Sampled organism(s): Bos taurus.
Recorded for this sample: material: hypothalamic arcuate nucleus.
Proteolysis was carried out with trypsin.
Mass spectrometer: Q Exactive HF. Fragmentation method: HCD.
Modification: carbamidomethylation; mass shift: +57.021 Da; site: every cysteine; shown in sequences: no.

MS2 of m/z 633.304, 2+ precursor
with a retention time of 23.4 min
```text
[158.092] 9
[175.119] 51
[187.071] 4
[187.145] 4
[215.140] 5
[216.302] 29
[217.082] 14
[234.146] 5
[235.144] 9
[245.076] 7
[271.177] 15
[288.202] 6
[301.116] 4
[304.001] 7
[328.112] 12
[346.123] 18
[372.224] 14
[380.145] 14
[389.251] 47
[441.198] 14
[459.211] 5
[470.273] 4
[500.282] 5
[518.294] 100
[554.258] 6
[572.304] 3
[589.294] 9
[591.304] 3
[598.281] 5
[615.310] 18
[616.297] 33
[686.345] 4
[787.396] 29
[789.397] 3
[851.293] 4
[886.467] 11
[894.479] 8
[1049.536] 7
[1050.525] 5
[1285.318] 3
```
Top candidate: TDYVTTDHVSK, probability 0.99
PTMs: none; Molecular formula: C54H84N14O21; Theoretical neutral mass: 1264.5935 Da; Observed mass: 1264.593 Da; Residues the ladder does not order: T1-D2, T6-D7, H8-V9, S10-K11
Explained peaks: 787.396 -> y7, 217.082 -> b2, 380.145 -> b3, 886.467 -> y8, 1049.536 -> y9, 234.146 -> y2, 686.345 -> y6, 470.273 -> y4